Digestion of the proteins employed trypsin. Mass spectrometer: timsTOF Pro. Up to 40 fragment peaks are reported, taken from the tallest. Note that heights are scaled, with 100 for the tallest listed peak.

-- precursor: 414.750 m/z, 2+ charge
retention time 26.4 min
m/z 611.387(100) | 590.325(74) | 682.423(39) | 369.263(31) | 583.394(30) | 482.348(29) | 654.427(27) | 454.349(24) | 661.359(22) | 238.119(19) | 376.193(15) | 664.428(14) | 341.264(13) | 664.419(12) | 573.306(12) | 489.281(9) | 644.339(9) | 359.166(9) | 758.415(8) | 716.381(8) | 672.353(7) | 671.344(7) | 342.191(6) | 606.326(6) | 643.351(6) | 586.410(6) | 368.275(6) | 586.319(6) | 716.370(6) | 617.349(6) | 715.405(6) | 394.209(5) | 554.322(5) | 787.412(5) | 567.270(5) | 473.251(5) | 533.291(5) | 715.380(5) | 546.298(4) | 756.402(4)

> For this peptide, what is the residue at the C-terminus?
Q = glutamine.

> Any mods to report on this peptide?
None.

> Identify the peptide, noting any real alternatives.
RVIIEAQ
Confidence in the match: high, 85%

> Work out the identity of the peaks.
369.263 b3 +RVI
482.348 b4 +I
611.387 b5 +E
682.423 b6 +A
664.419 b6-H2O
341.264 a3
454.349 a4
583.394 a5
654.427 a6

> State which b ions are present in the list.
b3, b4, b5 and b6.